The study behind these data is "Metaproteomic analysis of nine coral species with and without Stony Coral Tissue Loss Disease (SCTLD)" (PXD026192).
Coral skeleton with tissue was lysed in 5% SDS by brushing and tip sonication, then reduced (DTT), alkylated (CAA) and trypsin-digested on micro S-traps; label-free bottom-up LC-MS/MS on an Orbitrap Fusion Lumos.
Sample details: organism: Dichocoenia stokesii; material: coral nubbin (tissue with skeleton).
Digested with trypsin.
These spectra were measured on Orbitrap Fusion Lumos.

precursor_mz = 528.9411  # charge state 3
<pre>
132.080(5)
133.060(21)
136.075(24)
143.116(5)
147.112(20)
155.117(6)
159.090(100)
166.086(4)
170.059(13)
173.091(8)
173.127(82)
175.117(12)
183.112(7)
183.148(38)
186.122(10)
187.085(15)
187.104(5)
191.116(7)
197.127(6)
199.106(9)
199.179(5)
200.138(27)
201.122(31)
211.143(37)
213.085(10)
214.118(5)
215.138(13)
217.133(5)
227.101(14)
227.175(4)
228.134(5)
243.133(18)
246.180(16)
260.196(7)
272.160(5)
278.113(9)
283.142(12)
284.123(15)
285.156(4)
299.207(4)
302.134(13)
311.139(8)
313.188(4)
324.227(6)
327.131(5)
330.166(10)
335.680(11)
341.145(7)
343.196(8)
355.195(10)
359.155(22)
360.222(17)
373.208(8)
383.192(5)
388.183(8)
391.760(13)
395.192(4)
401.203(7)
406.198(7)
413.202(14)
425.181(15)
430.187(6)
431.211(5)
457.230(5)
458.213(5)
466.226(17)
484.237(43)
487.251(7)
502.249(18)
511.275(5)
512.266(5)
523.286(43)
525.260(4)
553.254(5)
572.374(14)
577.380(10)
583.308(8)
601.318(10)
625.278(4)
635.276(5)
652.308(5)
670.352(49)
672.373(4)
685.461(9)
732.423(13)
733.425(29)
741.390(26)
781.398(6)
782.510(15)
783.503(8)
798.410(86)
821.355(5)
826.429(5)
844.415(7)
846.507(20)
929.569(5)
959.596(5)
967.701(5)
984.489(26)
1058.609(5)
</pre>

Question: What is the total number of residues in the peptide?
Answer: 14 residues long.

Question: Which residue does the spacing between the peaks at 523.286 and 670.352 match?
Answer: Spacing 147.066 -> phenylalanine (F), residue mass 147.068.

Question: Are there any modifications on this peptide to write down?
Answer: No modification to report.

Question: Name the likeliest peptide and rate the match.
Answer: SLETAVWGAFYNVK
Conf.: secure, 99%

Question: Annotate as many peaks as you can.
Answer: 147.112 (y1 +K) | 246.180 (y2 +V) | 360.222 (y3 +N) | 523.286 (y4 +Y) | 670.352 (y5 +F) | 335.680 (y5++) | 741.390 (y6 +A) | 798.410 (y7 +G) | 984.489 (y8 +W) | 201.122 (b2 +SL) | 330.166 (b3 +E) | 431.211 (b4 +T) | 502.249 (b5 +A) | 601.318 (b6 +V) | 844.415 (b8 +WG) | 343.196 (y3-NH3) | 183.112 (b2-H2O) | 413.202 (b4-H2O) | 484.237 (b5-H2O) | 583.308 (b6-H2O) | 173.127 (a2) | 173.091 (internal TA) | 186.122 (internal NV-CO) | 214.118 (internal NV) | 215.138 (internal LE-CO) | 243.133 (internal LE) | 272.160 (internal TAV) | 278.113 (internal YN) | 283.142 (internal FY-CO) | 284.123 (internal ETA-H2O) | 302.134 (internal ETA) | 311.139 (internal FY) | 401.203 (internal ETAV) | 425.181 (internal FYN) | 136.075 (imm(Y)) | 159.090 (imm(W))

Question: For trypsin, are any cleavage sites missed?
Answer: None.